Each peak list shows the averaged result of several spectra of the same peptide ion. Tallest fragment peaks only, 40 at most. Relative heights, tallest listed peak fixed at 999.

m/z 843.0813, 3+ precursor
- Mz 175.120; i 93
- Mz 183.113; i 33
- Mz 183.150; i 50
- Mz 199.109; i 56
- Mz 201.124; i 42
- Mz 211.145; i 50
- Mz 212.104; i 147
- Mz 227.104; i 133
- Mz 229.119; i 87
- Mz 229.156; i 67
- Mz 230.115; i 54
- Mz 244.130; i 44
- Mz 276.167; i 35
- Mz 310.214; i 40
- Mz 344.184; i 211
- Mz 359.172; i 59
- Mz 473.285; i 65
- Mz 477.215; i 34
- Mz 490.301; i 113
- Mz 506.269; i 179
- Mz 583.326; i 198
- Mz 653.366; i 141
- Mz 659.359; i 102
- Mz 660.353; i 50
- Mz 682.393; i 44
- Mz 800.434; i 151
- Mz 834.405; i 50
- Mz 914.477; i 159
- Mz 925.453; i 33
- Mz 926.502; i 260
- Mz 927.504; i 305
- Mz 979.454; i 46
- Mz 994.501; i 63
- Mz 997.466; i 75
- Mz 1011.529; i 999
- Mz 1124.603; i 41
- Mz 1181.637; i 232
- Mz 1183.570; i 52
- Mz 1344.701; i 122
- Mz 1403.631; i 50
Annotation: 175.120 -> y1 +R; 276.167 -> y2 +T; 490.301 -> y4 +TI; 653.366 -> y5 +Y; 800.434 -> y6 +F; 914.477 -> y7 +N; 1011.529 -> y8 +P; 506.269 -> y8 2+; 1181.637 -> y10 +GL; 1344.701 -> y11 +Y; 229.119 -> b2 +LD; 834.405 -> b8; 997.466 -> b9 +Y; 1403.631 -> b12 +WYG; 994.501 -> y8-NH3; 979.454 -> b9-H2O; 201.124 -> a2; 183.150 -> int. LP-CO; 211.145 -> int. LP; 212.104 -> int. PN; 359.172 -> int. PNF
Peptide call: LDVGTGYQYWYGLPNFYTITR
Conf.: firm, 99%
Mods: none
Calculated monoisotopic mass: 2526.2220 Da
Cleavages seen: 13 of 20
Protein match: Membrane-bound lytic murein transglycosylase B (mltB, P41052)
Protein positions: 317-337
Stretches of unproven order: L1-D2, V3-Q8, T18-I19

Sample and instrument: This one is from Escherichia coli. Precursor fragmentation: HCD.